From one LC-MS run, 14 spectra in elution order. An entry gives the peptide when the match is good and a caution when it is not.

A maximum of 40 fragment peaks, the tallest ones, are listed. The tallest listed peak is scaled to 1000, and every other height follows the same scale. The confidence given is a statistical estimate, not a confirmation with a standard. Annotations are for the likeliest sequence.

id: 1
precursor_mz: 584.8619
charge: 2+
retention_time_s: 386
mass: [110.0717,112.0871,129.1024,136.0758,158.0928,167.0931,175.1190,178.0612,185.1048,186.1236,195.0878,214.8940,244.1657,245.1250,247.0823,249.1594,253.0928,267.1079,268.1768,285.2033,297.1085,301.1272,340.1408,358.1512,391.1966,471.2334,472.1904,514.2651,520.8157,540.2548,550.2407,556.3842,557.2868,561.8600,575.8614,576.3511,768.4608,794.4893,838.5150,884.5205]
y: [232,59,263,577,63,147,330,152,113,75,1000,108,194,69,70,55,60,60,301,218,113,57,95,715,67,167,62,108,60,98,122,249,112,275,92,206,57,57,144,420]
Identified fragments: y8 at 884.5205, y1 at 175.1190, b2-NH3 at 268.1768, b2 at 285.2033, parent-NH3++ at 576.3511, parent-H2O++ at 575.8614, y2-NH3 at 245.1250, y1-NH3 at 158.0928, y9++ at 520.8157, imm(R-NH3) at 112.0871, b7 at 794.4893
Candidate peptides:
* KRPS[Formyl]ILALSR: 35%
Precursor neutral mass: 1167.709 Da

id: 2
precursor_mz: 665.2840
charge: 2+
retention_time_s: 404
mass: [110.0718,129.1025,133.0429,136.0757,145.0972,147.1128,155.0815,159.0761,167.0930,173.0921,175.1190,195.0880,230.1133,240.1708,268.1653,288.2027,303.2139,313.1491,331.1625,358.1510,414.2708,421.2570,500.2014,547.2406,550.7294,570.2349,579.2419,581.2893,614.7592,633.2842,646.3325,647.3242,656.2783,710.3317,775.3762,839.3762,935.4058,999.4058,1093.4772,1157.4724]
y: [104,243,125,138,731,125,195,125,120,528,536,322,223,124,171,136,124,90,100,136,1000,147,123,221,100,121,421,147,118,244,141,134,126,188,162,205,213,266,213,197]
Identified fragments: a2 at 145.0972, y1 at 175.1190, b2 at 173.0921, y9++ at 579.2419, y7 at 999.4058, parent-CH4SO++ at 633.2842, b3 at 230.1133, y9-CH4SO++ at 547.2406, y9-CH4SO at 1093.4772, y7-CH4SO at 935.4058, y6 at 839.3762, y9 at 1157.4724, b2-H2O at 155.0815, y5 at 710.3317, y6-CH4SO at 775.3762, y4 at 581.2893, y5-CH4SO at 646.3325, parent-H2O++ at 656.2783, imm(C(cam)) at 133.0429, GT internal at 159.0761, y2 at 303.2139, y7++ at 500.2014, y9-H2O++ at 570.2349, y10++ at 614.7592, b4 at 331.1625, y8++ at 550.7294, b4-H2O at 313.1491
Candidate peptides:
* TAGTC[Carbamidomethyl]EEMM[Oxidation]KR: 50%
* TAGTC[Carbamidomethyl]EEM[Oxidation]MKR: 50%
The doubt is over which residue is modified.
Precursor neutral mass: 1328.553 Da

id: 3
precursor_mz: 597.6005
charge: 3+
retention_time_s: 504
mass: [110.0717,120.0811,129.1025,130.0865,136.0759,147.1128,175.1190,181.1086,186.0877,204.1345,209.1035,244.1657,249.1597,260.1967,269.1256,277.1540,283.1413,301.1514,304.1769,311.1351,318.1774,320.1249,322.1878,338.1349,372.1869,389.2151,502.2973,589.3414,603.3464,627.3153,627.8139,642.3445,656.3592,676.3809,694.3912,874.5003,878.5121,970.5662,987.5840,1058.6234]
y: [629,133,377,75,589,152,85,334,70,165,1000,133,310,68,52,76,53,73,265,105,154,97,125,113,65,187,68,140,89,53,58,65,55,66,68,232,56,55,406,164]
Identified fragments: no assignments
Candidate peptides: none found
Precursor neutral mass: 1789.780 Da

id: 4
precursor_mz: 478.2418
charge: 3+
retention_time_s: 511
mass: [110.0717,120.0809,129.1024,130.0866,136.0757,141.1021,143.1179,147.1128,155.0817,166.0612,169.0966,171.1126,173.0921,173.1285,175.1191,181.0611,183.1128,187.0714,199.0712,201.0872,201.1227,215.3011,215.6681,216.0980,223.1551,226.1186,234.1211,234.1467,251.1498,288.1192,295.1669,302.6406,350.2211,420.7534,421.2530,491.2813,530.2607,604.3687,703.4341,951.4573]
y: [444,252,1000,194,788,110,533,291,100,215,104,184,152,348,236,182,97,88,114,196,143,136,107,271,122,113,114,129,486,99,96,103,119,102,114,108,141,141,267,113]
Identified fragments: imm(Y) at 136.0757, imm(H) at 110.0717, b2 at 216.0980, b2-NH3 at 199.0712, y2 at 295.1669
Candidate peptides:
* SQAETGEIKGHYL: 40%
Precursor neutral mass: 1431.704 Da

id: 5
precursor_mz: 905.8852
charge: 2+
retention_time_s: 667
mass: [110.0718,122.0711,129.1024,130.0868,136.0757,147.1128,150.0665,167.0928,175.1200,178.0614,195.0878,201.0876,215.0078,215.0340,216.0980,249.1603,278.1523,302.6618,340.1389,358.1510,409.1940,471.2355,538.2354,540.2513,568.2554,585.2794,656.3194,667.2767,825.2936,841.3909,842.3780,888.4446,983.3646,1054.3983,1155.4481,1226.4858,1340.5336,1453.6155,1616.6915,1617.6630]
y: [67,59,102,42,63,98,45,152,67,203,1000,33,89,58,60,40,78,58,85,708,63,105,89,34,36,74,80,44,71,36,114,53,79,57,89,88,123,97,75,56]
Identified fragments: b2 at 195.0878, b3 at 358.1510, a2 at 167.0928, y12 at 1340.5336, b4 at 471.2355, y1-H2O at 129.1024, y1 at 147.1128, y13 at 1453.6155, y10 at 1155.4481, y11 at 1226.4858, b3-H2O at 340.1389, b6 at 656.3194, y8 at 983.3646, y2 at 278.1523, b5 at 585.2794, y6 at 825.2936, imm(H) at 110.0718, imm(Y) at 136.0757, y9 at 1054.3983, y1-NH3 at 130.0868, b5-NH3 at 568.2554
Candidate peptides:
* GHYLNATAGTC[Carbamidomethyl]E[Dehydrated]EM[Oxidation]MK: 40%
* GHYLNATAGTC[Carbamidomethyl]EE[Dehydrated]M[Oxidation]MK: 40%
* GHYLNATAGT[Dehydrated]C[Carbamidomethyl]EEM[Oxidation]MK: 5%
The doubt is over which residue is modified.
Precursor neutral mass: 1809.756 Da

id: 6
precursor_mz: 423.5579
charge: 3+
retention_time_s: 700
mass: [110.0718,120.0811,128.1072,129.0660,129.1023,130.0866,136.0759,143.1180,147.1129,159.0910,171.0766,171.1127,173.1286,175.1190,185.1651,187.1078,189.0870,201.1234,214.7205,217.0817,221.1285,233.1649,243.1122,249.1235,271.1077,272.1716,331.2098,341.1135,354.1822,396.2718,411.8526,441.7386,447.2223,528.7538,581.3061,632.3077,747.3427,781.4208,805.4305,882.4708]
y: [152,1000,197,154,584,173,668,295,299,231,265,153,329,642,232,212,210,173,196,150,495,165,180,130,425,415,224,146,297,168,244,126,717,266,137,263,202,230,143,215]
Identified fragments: imm(Y) at 136.0759, y1-H2O at 129.1023, y1 at 147.1129, y6 at 781.4208, y7 at 882.4708, a2 at 189.0870, y1-NH3 at 130.0866, b2 at 217.0817, y4 at 581.3061, y7++ at 441.7386
Candidate peptides:
* TDGLTSLDRYK: 85%
Mass error: +8.7 ppm
Explained intensity: 24%
Precursor neutral mass: 1267.652 Da
Peptide ends: one end was not made by the enzyme
Stretches of unproven order: T1-D2, G3-L4, S6-L7, D8-Y10

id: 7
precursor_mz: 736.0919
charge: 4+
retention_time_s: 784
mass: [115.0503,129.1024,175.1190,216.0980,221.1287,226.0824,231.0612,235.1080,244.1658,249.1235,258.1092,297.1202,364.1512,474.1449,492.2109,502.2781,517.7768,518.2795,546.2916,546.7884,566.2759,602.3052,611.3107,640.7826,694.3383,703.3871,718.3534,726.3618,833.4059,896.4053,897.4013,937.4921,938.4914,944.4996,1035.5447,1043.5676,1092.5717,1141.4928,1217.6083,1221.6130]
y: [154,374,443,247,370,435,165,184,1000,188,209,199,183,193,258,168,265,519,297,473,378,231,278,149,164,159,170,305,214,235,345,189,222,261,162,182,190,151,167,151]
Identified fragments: y1 at 175.1190, y7++ at 492.2109, b2 at 216.0980, y5 at 694.3383
Candidate peptides:
* SQAETGEIKGHYLN[Deamidated]ATVGTC[Carbamidomethyl]EEMMKR: 50%
* SQAETGEIKGHYLNATVGTC[Carbamidomethyl]EEMMKR picked at isotope +1: 10%
Either deamidation, or the instrument picked a heavier isotope.
Precursor neutral mass: 2940.338 Da

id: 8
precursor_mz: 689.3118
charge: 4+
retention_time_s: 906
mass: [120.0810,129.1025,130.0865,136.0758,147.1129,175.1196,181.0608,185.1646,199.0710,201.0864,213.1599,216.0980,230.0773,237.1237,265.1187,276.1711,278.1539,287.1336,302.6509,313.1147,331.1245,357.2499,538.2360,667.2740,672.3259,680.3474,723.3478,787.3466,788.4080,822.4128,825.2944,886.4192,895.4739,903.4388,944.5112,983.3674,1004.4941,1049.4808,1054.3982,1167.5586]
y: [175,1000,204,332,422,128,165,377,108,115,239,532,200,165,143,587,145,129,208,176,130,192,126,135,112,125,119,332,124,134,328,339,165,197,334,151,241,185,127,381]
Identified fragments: y1-H2O at 129.1025, b2 at 216.0980, y1 at 147.1129, imm(Y) at 136.0758, y6 at 825.2944, y1-NH3 at 130.0865, y8 at 983.3674, y2 at 278.1539, b3 at 287.1336, y9 at 1054.3982, b2-NH3 at 199.0710
Candidate peptides:
* SQAETGEIKGHYLNATAGTC[Carbamidomethyl]E[Dehydrated]EM[Oxidation]MK: 15%
* SQAETGEIKGHYLNATAGTC[Carbamidomethyl]EE[Dehydrated]M[Oxidation]MK: 15%
The doubt is over which residue is modified.
Precursor neutral mass: 2753.218 Da

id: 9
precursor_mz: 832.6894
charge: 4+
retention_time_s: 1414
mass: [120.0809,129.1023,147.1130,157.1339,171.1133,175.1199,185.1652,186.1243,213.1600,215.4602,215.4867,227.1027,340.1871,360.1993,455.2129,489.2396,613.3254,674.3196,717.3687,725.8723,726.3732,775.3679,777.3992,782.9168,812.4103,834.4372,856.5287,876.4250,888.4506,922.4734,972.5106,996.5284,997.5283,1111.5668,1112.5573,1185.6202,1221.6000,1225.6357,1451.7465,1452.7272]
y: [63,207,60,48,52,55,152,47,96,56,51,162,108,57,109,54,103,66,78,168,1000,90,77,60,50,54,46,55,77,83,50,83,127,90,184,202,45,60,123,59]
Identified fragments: y11 at 1185.6202, b3-NH3 at 340.1871, y7 at 775.3679, b23-H2O++ at 1111.5668, y18++ at 922.4734, y8 at 888.4506, y15-NH3++ at 777.3992, y6 at 674.3196, y3 at 360.1993, y1 at 175.1199, y4 at 489.2396
Candidate peptides:
* EKVVGIDLGTTNSAVAAMEAGKPTVITNAEGQR: 90%
Mass error: +4.3 ppm
Explained intensity: 22%
Precursor neutral mass: 3326.728 Da
Peptide ends: one end was not made by the enzyme
Stretches of unproven order: E1-V15, A16-K22, P23-V25, N28-A29, G31-Q32

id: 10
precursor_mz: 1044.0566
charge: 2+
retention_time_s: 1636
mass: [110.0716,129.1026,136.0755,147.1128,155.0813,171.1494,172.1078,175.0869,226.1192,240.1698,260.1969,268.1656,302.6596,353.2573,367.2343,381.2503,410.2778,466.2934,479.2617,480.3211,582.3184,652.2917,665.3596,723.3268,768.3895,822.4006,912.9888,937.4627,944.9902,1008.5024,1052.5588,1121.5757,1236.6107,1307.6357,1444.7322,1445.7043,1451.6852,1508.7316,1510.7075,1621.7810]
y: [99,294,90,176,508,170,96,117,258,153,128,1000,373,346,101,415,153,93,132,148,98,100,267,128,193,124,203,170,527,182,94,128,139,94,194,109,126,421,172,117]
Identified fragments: PGL internal at 268.1656, y19++ at 944.9902, y15 at 1508.7316, PGLL internal at 381.2503, y1-H2O at 129.1026, y19-CH4SO++ at 912.9888, y15-CH4SO at 1444.7322, y9 at 1008.5024, y1 at 147.1128, a2 at 171.1494, y8 at 937.4627, y11 at 1236.6107, y10 at 1121.5757, y2 at 260.1969, y14 at 1451.6852, y16 at 1621.7810, VPGL internal at 367.2343, y12 at 1307.6357, b5 at 466.2934
Candidate peptides:
* VVPGLLGGSADLAS[Formyl]SNM[Oxidation]TLLK: 35%
* VVPGLLGGSADLASS[Formyl]NM[Oxidation]TLLK: 35%
* VVPGLLGGSADLASSNM[Oxidation]T[Formyl]LLK: 20%
The doubt is over which residue is modified.
Precursor neutral mass: 2086.099 Da

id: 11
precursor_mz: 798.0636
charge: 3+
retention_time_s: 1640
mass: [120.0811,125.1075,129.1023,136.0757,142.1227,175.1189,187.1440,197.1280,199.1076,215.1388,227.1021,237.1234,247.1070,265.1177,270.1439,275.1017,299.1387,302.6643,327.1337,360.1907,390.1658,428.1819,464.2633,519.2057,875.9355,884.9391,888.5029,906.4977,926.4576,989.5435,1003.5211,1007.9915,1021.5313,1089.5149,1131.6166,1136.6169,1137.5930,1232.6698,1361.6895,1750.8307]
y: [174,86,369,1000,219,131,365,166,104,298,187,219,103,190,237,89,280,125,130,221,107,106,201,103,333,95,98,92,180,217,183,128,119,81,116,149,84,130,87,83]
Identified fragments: no assignments
Candidate peptides: no confident match
Precursor neutral mass: 2391.169 Da

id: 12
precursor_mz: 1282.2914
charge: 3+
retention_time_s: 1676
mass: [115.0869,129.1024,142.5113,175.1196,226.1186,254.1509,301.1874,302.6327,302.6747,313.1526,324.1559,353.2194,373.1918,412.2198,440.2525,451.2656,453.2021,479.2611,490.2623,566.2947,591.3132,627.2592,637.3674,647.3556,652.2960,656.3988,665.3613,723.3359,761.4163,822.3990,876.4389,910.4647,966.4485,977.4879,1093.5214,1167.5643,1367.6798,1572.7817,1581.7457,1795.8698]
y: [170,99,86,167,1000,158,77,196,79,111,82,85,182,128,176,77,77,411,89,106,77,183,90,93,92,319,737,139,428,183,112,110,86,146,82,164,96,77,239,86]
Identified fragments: b7 at 665.3613, y7 at 761.4163, PQPGV internal at 479.2611, y31-H2O++ at 1581.7457, y1 at 175.1196, y10 at 1167.5643, PGV internal at 254.1509, y9 at 977.4879, b4 at 412.2198, y8 at 876.4389, SPQ internal at 313.1526, b6 at 566.2947, y12 at 1367.6798, b7-H2O at 647.3556, a7 at 637.3674, y4 at 490.2623, PPE internal at 324.1559, y5 at 591.3132
Candidate peptides:
* VSPQPGVPPEEAGAAVAAESSTGTWTTVW[Trp->Kynurenin]TDGLTSLDR: 40%
Precursor neutral mass: 3843.852 Da

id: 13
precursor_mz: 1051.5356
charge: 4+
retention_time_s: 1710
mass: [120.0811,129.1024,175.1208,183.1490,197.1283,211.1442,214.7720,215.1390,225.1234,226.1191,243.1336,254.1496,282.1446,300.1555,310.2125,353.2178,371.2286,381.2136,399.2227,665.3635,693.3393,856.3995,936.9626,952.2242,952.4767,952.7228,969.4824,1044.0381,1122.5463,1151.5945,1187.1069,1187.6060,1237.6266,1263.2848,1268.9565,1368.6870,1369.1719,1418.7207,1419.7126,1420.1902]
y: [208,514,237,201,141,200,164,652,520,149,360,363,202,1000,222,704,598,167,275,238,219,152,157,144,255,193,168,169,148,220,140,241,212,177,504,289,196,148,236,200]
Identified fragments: b3 at 300.1555, a2 at 215.1390, a4 at 371.2286, b2-H2O at 225.1234, y33+++ at 1268.9565, GVP internal at 254.1496, b2 at 243.1336, b4 at 399.2227, y1 at 175.1208, y25++ at 1419.7126, VPI internal at 310.2125, imm(F) at 120.0811, b3-H2O at 282.1446, PI-CO internal at 183.1490, PI internal at 211.1442, b4-H2O at 381.2136, VP internal at 197.1283
Candidate peptides:
* ELGVPIVM[Oxidation]HD[Dehydrated]YLTGGFTANTTLAHYC[Carbamidomethyl]RDNGLLLHIHR: 25%
Precursor neutral mass: 4202.113 Da

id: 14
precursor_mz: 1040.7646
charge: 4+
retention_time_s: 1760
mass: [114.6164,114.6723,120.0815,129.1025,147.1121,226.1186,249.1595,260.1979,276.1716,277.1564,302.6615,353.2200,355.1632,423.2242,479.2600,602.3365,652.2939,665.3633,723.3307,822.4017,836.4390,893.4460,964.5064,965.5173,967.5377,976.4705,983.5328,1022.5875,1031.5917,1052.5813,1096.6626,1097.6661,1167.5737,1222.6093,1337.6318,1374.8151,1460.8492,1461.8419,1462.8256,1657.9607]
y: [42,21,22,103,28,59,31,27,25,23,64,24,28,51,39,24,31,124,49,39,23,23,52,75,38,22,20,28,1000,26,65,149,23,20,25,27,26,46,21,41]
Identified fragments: no assignments
Candidate peptides: no peptide assigned
Precursor neutral mass: 4159.029 Da

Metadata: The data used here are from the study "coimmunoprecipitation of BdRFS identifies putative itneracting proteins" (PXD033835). Origin (species): Brachypodium distachyon. Digestion enzyme: trypsin. Fragmentation by HCD; spectra measured on Q Exactive HF.